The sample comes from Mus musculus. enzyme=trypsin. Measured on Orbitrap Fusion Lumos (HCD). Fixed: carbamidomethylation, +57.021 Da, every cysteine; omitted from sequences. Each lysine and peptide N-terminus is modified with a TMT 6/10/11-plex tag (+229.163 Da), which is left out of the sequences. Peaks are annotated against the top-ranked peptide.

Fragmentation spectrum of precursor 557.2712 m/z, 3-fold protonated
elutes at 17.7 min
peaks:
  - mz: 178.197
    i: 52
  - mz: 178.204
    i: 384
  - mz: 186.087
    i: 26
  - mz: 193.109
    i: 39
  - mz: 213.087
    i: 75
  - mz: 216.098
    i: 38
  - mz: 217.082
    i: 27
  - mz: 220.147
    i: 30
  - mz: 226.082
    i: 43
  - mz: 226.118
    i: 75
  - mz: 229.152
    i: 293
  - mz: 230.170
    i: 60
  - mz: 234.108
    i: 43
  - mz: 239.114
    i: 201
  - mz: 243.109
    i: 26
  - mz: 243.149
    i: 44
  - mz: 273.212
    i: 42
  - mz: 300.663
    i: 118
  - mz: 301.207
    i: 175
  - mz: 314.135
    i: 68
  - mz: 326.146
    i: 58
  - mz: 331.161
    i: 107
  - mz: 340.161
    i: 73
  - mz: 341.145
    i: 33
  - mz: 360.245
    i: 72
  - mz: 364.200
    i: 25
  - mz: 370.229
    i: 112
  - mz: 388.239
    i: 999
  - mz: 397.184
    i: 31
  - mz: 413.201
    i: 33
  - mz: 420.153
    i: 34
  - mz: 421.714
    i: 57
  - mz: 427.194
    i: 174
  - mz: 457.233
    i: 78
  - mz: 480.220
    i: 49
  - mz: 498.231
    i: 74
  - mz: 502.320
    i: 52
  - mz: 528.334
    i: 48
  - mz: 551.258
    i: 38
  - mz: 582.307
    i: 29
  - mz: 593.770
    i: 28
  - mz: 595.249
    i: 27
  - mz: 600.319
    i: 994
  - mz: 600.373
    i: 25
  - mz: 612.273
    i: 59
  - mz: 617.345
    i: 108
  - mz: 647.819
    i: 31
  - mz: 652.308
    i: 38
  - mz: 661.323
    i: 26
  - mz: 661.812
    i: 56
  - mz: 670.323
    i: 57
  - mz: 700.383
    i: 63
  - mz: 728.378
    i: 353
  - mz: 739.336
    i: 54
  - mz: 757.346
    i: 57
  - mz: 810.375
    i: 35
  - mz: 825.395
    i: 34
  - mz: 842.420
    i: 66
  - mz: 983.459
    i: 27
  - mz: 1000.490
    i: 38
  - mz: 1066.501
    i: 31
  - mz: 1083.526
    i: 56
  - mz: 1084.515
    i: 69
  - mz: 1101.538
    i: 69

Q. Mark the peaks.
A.
y2: 234.108
y3: 331.161
y7: 757.346
b1: 301.207
b2: 388.239
b4: 600.319
b5: 728.378
b6: 842.420
b8: 1000.490
b9: 1101.538
y2-H2O: 216.098
y2-NH3: 217.082
y3-NH3: 314.135
y6-H2O: 652.308
y7-H2O: 739.336
y8-H2O: 810.375
b2-H2O: 370.229
b4-H2O: 582.307
b6-NH3: 825.395
b8-NH3: 983.459
b9-H2O: 1083.526
b9-NH3: 1084.515
b11-H2O++: 661.323
b11-NH3++: 661.812
a1: 273.212
a2: 360.245
a5: 700.383
internal NA: 186.087
internal PD: 213.087
internal PQ: 226.118
internal TH: 239.114
internal QN: 243.109
internal STH: 326.146
internal THT: 340.161
internal PDQ: 341.145
internal ASTH: 397.184
internal STHT: 427.194
tag ion: 230.170

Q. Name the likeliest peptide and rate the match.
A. ASPDQNASTHTPQS, probability 99%